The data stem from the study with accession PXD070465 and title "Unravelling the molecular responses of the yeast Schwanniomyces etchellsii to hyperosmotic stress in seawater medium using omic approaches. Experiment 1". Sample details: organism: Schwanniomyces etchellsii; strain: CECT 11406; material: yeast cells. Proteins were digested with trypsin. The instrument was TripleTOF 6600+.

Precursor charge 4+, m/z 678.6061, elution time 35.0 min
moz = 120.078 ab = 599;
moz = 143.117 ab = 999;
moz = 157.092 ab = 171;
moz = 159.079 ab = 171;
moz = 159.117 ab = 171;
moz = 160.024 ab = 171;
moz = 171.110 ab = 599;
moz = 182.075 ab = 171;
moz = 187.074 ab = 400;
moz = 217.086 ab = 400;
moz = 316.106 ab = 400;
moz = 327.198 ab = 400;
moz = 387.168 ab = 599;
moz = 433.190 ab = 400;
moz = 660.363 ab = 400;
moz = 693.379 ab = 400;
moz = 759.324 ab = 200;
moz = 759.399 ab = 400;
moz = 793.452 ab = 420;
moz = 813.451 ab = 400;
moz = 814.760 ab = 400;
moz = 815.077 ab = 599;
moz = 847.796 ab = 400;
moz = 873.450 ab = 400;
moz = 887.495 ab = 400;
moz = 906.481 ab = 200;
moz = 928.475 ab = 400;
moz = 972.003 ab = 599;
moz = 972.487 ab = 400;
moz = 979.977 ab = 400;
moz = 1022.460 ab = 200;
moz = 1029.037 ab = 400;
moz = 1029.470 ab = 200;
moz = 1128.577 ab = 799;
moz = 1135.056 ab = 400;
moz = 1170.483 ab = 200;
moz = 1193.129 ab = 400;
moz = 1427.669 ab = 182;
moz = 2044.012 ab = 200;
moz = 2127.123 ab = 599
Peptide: AVVGEEALSTEDKLSLEFLEKFEK
P(correct): 0.90
Modifications: none; Chemical formula: C122H195N27O42; Monoisotopic mass: 2710.3953 Da; Mass error: +0.0 ppm; Backbone bonds with an ion: 9 of 23
Marked peaks:
120.078,imm. F
143.117,a2
171.110,b2
327.198,b4
793.452,y6
813.451,y13++
814.760,y21+++
928.475,y15++
972.003,y16++
1128.577,y19++
1193.129,y20++
2127.123,y18